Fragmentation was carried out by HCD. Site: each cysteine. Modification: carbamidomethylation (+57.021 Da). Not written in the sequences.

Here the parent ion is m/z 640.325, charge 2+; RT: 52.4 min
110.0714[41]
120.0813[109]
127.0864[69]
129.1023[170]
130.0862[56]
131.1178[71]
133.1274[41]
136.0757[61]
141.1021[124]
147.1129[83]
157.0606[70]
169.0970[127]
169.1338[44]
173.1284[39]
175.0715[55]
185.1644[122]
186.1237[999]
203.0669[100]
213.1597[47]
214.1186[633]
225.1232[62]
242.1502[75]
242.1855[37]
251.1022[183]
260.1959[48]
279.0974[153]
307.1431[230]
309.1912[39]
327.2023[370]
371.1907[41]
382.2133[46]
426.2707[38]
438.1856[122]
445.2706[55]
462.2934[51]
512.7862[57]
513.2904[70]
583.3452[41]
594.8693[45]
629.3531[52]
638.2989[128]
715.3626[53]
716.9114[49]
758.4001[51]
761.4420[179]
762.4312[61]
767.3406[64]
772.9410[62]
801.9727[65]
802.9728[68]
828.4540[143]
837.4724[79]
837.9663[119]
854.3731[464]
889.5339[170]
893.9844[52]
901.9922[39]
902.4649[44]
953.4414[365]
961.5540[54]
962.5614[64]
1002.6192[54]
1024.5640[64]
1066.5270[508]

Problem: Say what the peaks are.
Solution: 147.1129 -> y1 +K; 307.1431 -> y2 +C; 438.1856 -> y3 +M; 638.2989 -> y5 +SL; 767.3406 -> y6 +E; 854.3731 -> y7 +S; 953.4414 -> y8 +V; 1066.5270 -> y9 +L; 214.1186 -> b2 +NV; 327.2023 -> b3 +L; 426.2707 -> b4 +V; 129.1023 -> y1-18; 130.0862 -> y1-17; 309.1912 -> b3-18; 186.1237 -> a2; 185.1644 -> internal VL-28; 213.1597 -> internal VL

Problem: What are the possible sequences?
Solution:
1. NVLVSESLMCK	99%

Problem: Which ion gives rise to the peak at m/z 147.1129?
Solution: The signal at m/z 147.1129 corresponds to y1, namely the last residue (K), charge 1+.

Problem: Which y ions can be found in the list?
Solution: y1, y2, y3, y5, y6, y7, y8 and y9.